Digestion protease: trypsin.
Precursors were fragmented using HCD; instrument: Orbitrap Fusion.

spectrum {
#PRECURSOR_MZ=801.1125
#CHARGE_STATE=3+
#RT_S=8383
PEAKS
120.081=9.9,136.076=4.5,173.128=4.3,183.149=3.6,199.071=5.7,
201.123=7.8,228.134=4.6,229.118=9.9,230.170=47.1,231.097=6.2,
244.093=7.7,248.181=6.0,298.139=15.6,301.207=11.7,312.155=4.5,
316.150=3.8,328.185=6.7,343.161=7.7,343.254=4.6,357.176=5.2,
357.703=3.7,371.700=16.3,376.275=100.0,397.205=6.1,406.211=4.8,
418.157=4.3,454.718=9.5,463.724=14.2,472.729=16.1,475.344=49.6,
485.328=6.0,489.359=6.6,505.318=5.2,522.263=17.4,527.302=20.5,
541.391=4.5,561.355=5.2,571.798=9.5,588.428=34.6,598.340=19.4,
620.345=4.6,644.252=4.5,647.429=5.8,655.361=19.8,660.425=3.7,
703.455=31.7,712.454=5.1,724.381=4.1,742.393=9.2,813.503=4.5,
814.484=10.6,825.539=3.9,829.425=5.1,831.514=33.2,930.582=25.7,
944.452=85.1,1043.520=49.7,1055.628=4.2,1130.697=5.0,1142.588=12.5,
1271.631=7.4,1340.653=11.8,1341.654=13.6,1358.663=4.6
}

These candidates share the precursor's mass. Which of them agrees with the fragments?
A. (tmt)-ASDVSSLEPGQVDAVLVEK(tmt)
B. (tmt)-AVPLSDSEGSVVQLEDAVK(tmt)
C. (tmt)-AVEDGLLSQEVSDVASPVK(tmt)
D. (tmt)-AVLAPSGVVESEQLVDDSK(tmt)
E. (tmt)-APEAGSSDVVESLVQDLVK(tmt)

E

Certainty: high
Interpreted peaks: 173.128 is internal SL-CO, 201.123 is internal SL, 228.134 is internal VQ, 229.118 is internal VE, 230.170 is whole tag, 244.093 is internal QD, 298.139 is internal PEA, 301.207 is b1, 316.150 is internal VES, 328.185 is internal VVE, 343.161 is internal VQD, 357.176 is internal QDL, 376.275 is y1, 475.344 is y2, 527.302 is b3, 588.428 is y3, 598.340 is b4, 655.361 is b5, 703.455 is y4, 724.381 is b6-H2O, 742.393 is b6, 813.503 is y5-H2O, 814.484 is y5-NH3, 829.425 is b7, 831.514 is y5, 930.582 is y6, 944.452 is b8, 1043.520 is b9, 1130.697 is y8, 1142.588 is b10, 1271.631 is b11, 1340.653 is b12-H2O, 1341.654 is b12-H2O 13C, 1358.663 is b12